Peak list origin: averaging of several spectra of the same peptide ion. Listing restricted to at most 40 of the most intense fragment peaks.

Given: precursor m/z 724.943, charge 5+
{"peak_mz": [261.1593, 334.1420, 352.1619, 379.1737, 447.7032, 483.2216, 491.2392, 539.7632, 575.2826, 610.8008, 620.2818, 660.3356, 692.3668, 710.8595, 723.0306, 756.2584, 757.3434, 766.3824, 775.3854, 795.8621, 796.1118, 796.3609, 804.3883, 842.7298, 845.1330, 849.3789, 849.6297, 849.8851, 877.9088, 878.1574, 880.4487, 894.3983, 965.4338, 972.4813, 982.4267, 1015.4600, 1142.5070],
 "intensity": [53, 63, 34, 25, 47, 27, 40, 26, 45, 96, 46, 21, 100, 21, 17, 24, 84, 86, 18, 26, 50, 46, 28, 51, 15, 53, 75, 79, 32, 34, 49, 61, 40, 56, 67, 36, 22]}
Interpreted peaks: 491.24 y5+, 620.28 y6+ +E, 757.34 y7+ +H, 379.17 y7++, 894.40 y8+ +H, 447.70 y8++, 965.43 y9+ +A, 483.22 y9++, 539.76 y10++ +L, 575.28 y11++ +A, 610.80 y12++ +A, 660.34 y13++ +V, 710.86 y14++ +T, 775.39 y15++ +E, 723.03 y20+++, 804.39 y22+++ +DE, 842.73 y23+++ +D, 982.43 b8+, 1142.51 b19-H2O++, 352.16 int(DVH)
Candidate sequences:
* LIDVHC[+57.0215]DEIDDEQSRFVETVAALAHHEGMGAR: 0.90
PTMs: carbamidomethylation on C6
Matched intensity: 48%
Source protein: Cytosine deaminase (codA, P25524)

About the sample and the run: Sampled organism(s): Escherichia coli. Peptide fragmentation: HCD.